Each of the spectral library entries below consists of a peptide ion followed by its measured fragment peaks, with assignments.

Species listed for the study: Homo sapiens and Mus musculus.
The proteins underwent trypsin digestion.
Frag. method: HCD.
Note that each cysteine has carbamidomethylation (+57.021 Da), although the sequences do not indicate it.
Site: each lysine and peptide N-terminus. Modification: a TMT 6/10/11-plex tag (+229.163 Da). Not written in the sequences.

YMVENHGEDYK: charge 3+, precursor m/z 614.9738
110.07   76.3 "immonium H"
136.08   4.8 "immonium Y"
175.12   10.0
175.16   4.6
176.16   6.1
188.16   5.7
195.09   4.6 "int(HG)"
230.17   93.9 "cleaved tag"
235.08   6.0
248.18   7.9
252.11   6.9 "int(NH)"
273.21   5.5
345.20   34.3
365.24   5.7 "a1"
376.28   52.5 "y1"
393.23   24.1 "b1"
404.23   14.1
432.23   30.8
435.78   9.7
473.33   68.3
479.74   27.2
488.25   11.0
489.25   15.1 "y6^2"
493.73   14.7 "b6-NH3^2"
496.28   4.7 "a2"
502.25   13.9 "b6^2"
520.24   7.0
522.25   10.3 "b7-NH3^2"
524.27   41.0 "b2"
530.76   11.9 "b7^2"
539.34   58.7 "y2"
565.37   5.0
565.89   4.7
582.82   15.0
586.41   51.8
600.36   8.1
603.63   4.6
606.36   20.4
608.97   5.8 "p-H2O^3"
609.30   15.6 "p-NH3^3"
623.34   31.2 "b3"
644.31   100.0
652.79   13.4 "b9^2"
654.36   28.0 "y3"
701.44   4.7
724.39   9.2 "a4"
729.40   5.9
752.38   57.3 "b4"
757.39   28.4
769.41   7.6
783.41   21.8 "y4"
798.49   30.2
821.41   4.9
822.41   7.0 "y5-H2O"
838.43   19.2 "a5"
840.43   71.2 "y5"
843.90   6.1
866.43   65.4 "b5"
885.52   21.8
977.49   7.5 "y6"
1000.56   7.2
1071.58   22.8
1072.59   49.2
1074.59   31.5
Conf.: 99%